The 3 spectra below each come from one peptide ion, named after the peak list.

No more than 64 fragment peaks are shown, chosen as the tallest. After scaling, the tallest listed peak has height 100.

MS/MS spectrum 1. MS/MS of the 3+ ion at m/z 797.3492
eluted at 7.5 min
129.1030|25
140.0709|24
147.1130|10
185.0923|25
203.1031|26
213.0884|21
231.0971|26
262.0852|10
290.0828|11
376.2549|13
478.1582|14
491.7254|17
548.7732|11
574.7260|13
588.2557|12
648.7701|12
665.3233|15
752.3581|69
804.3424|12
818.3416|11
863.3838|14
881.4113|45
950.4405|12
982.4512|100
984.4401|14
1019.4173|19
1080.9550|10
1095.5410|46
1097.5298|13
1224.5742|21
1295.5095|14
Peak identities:
- 147.1130: y1
- 376.2549: y3
- 665.3233: y5
- 752.3581: y6
- 881.4113: y7
- 982.4512: y8
- 491.7254: y8^2
- 1095.5410: y9
- 1224.5742: y10
- 231.0971: b2
- 1295.5095: b11
- 129.1030: y1-H2O
- 863.3838: y7-H2O
- 213.0884: b2-H2O
- 818.3416: b7-H2O
- 1019.4173: b9-H2O
- 574.7260: b10-H2O^2
- 203.1031: a2
- 262.0852: int. TC[Carbamidomethyl]
- 290.0828: int. C[Carbamidomethyl]E
- 478.1582: int. TESC[Carbamidomethyl]
Proposed sequence: ETTC[Carbamidomethyl]SKESNEELTESC[Carbamidomethyl]ETKK (0.90)
Mass error: -0.1 ppm

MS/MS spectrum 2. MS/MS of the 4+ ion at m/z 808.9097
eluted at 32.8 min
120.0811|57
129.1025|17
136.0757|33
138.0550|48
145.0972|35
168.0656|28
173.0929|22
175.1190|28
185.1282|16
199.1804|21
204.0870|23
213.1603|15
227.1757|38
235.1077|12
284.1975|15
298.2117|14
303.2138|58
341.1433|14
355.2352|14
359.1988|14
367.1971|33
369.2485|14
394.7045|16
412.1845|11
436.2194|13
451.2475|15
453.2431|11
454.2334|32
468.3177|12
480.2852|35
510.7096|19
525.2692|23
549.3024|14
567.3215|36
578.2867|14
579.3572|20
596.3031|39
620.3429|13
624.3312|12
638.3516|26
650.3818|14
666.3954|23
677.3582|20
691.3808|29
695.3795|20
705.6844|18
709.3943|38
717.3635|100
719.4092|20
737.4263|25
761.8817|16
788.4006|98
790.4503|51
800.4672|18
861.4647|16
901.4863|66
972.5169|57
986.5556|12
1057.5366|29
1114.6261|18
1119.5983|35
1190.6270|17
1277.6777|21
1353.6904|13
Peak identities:
- 175.1190: y1
- 303.2138: y2
- 717.3635: y6
- 788.4006: y7
- 394.7045: y7^2
- 901.4863: y8
- 451.2475: y8^2
- 972.5169: y9
- 1119.5983: y10
- 1190.6270: y11
- 1353.6904: y12
- 861.4647: y16^2
- 173.0929: b2
- 510.7096: b10^2
- 412.1845: b4-H2O
- 145.0972: a2
- 185.1282: int. AL
- 199.1804: int. LL-CO
- 227.1757: int. LL
- 235.1077: int. AY
- 298.2117: int. ALL
- 369.2485: int. ALLA
- 120.0811: Imm-F
- 136.0757: Imm-Y
Proposed sequence: TAQEGDHGSHVYTKALLAYAFALAGNQDKR (0.90)
Mass error: +1.1 ppm

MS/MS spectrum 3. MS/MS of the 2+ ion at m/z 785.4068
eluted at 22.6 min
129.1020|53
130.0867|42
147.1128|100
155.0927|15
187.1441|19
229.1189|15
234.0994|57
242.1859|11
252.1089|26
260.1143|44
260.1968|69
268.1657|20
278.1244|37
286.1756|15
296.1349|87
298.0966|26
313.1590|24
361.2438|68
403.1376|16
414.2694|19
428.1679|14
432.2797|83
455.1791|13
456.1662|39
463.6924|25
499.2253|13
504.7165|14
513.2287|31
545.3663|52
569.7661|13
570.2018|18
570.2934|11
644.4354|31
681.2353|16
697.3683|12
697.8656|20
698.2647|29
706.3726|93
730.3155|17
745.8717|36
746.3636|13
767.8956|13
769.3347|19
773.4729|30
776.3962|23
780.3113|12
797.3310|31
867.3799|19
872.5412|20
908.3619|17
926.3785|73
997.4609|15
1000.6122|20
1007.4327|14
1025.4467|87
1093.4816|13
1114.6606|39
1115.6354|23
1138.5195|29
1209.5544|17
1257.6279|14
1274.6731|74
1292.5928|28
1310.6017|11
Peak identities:
- 147.1128: y1
- 260.1968: y2
- 361.2438: y3
- 432.2797: y4
- 545.3663: y5
- 644.4354: y6
- 773.4729: y7
- 872.5412: y8
- 1000.6122: y9
- 1114.6606: y10
- 1274.6731: y11
- 706.3726: y12^2
- 296.1349: b3
- 456.1662: b4
- 570.2018: b5
- 698.2647: b6
- 797.3310: b7
- 926.3785: b8
- 463.6924: b8^2
- 1025.4467: b9
- 513.2287: b9^2
- 1138.5195: b10
- 569.7661: b10^2
- 1209.5544: b11
- 1310.6017: b12
- 129.1020: y1-H2O
- 130.0867: y1-NH3
- 242.1859: y2-H2O
- 414.2694: y4-H2O
- 1257.6279: y11-NH3
- 697.3683: y12-H2O^2
- 697.8656: y12-NH3^2
- 278.1244: b3-H2O
- 681.2353: b6-NH3
- 780.3113: b7-NH3
- 908.3619: b8-H2O
- 455.1791: b8-NH3^2
- 1007.4327: b9-H2O
- 504.7165: b9-NH3^2
- 1292.5928: b12-H2O
- 428.1679: a4
- 769.3347: a7
- 776.3962: p-H2O^2
- 229.1189: int. VE
- 268.1657: int. IAT-H2O
- 286.1756: int. IAT
- 298.0966: int. HC[Carbamidomethyl]
- 403.1376: int. C[Carbamidomethyl]NQ
Proposed sequence: GTHC[Carbamidomethyl]NQVEVIATLK (0.99)
Mass error: +0.6 ppm

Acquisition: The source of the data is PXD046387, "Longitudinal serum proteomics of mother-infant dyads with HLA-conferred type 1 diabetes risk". The analysed material came from Homo sapiens. Serum proteomes were profiled longitudinally in mother-infant dyads with HLA-conferred type 1 diabetes susceptibility, where infants were weaned to extensively hydrolyzed or regular infant formula. Maternal samples were taken in pregnancy, at delivery and postpartum, and infant samples from cord blood onward, to study feeding effects, dyad correlations and perinatal and age-related changes. Enzymatic digestion was performed using trypsin. Fragment spectra were generated by HCD and measured on Q Exactive HF.